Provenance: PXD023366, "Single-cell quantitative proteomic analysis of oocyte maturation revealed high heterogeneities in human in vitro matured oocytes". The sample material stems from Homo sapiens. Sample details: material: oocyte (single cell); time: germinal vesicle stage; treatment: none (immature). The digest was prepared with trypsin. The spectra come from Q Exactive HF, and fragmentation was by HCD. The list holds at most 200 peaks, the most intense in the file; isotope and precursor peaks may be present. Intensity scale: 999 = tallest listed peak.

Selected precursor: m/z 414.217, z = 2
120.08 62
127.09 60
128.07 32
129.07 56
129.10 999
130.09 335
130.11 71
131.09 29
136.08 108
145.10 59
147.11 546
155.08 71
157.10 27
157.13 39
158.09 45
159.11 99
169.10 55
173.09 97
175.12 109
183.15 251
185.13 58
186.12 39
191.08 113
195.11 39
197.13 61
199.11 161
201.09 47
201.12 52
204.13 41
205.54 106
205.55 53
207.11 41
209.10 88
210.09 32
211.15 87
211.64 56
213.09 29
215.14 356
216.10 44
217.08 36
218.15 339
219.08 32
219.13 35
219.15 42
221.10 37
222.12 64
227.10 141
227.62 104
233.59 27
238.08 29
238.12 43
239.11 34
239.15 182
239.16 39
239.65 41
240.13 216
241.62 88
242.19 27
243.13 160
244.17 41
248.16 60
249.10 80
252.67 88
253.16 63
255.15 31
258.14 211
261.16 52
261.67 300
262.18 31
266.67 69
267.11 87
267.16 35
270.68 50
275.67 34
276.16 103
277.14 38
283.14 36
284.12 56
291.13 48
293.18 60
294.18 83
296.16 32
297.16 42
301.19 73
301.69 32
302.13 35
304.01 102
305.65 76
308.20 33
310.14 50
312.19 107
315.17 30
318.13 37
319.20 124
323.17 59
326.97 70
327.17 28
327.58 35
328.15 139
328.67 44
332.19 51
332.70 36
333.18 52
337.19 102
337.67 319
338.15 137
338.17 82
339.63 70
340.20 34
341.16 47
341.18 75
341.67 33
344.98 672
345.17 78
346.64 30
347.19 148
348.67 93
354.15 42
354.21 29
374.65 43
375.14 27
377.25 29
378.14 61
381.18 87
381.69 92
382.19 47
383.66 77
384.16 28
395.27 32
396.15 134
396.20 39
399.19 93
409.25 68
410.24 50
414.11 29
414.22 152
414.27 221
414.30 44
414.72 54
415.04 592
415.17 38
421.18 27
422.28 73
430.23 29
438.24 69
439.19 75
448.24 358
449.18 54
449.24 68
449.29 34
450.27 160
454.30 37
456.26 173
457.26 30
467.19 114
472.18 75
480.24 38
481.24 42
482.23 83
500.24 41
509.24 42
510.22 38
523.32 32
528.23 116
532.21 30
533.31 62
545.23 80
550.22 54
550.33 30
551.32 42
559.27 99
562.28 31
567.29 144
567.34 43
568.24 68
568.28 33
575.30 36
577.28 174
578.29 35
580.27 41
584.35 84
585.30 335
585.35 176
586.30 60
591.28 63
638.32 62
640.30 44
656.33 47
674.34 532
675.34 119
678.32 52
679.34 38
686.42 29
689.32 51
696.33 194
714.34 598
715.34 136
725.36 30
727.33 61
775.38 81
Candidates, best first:
- IEEHATK, 99%
PTMs: none
Bonds covered: 6 of 6
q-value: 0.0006
Taxon: Homo sapiens
Peptide ends: one end was not made by the enzyme
Residues the ladder does not order: none
Labelled peaks: {"129.10": "y1-H2O+", "130.09": "y1-NH3+", "130.11": "y1-H2O+ 13C", "131.09": "y1-NH3+ 13C", "147.11": "y1+", "215.14": "a2+", "243.13": "b2+", "248.16": "y2+", "301.19": "y3-H2O+", "319.20": "y3+", "338.15": "int EHA", "341.16": "b6++", "348.67": "y6-H2O++", "378.14": "int EEH-H2O", "396.15": "int EEH", "414.22": "parent++", "414.72": "parent++ 13C", "438.24": "y4-H2O+", "439.19": "int EHAT", "456.26": "y4+", "457.26": "y4+ 13C", "467.19": "int EEHA", "481.24": "a4+", "509.24": "b4+", "567.29": "y5-H2O+", "580.27": "b5+", "585.30": "y5+", "586.30": "y5+ 13C", "696.33": "y6-H2O+", "714.34": "y6+", "715.34": "y6+ 13C"}